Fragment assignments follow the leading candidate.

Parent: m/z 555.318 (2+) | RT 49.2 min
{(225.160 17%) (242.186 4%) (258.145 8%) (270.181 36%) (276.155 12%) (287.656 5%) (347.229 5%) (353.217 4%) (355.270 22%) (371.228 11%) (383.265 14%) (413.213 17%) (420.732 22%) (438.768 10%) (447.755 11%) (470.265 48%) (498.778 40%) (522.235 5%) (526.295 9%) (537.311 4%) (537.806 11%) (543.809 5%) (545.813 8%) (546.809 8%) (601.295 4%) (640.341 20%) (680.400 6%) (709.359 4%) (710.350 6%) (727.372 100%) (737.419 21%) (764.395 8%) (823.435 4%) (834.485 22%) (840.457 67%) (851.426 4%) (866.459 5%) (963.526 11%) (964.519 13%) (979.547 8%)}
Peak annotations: 276.155 = y2, 413.213 = y3, 526.295 = y4, 640.341 = y5, 727.372 = y6, 840.457 = y7, 420.732 = y7^2, 470.265 = y8^2, 498.778 = y9^2, 270.181 = b3, 383.265 = b4, 834.485 = b8, 963.526 = b9, 258.145 = y2-H2O, 709.359 = y6-H2O, 710.350 = y6-NH3, 823.435 = y7-NH3, 680.400 = b7-NH3, 242.186 = a3, 355.270 = a4, 546.809 = precursor-NH3^2
Best match: LGVISNLHEK
ID confidence: 99%
Formula: C49H84N14O15; Theoretical neutral mass: 1108.6241 Da; Matched intensity: 75%; Cleavages seen: 9 of 9; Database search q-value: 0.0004

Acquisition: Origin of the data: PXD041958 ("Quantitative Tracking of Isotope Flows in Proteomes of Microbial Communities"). Conditions of this sample: organism: acid mine drainage microbial community; material: biofilm; time: time point 0; setting: laboratory bioreactor, 40 °C, aerobic. Peptides were produced with trypsin as the protease. Peptides were fragmented with CID and the spectra were recorded on LTQ Orbitrap Velos.